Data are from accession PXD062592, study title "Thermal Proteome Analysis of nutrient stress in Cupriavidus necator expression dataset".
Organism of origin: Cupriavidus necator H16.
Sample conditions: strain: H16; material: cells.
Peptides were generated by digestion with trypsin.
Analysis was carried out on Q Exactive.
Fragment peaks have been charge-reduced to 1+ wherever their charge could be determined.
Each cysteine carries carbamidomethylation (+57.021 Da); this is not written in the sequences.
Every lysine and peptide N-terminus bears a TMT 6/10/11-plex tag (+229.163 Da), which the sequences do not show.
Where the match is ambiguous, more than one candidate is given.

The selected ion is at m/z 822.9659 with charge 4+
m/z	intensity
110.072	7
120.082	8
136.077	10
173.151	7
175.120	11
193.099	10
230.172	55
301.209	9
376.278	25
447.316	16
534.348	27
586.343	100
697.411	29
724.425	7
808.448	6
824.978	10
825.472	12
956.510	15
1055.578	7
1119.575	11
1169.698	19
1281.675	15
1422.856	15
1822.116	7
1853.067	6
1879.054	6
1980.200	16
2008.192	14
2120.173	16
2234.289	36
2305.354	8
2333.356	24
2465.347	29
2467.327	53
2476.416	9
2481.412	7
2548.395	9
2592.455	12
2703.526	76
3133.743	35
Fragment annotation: 376.278 is y1, 447.316 is y2, 534.348 is y3, 697.411 is y4, 825.472 is y5, 956.510 is y6, 1055.578 is y7, 1281.675 is y9, 2120.173 is y14, 2703.526 is y17, 301.209 is b1, 586.343 is b4, 1169.698 is b7, 1822.116 is b11, 2008.192 is b12, 2234.289 is b14, 2333.356 is b15, 2592.455 is b17, 808.448 is y5-NH3, 1980.200 is a12, 2305.354 is a15, 136.077 is imm Y, 230.172 is tag ion
Proposed peptide: AGLDPEKPPKTWPEVMQYSAK, 99%
Modified residues: only the fixed ones
Formula: C140[13C]16H246N30[15N]4O40S
Bond coverage: 12 of 20
Protein: sn-glycerol-3-phosphate-binding periplasmic protein UgpB (ugpB, Q0K995)
Position in protein: 159-179
Neutral mass: 3287.834 Da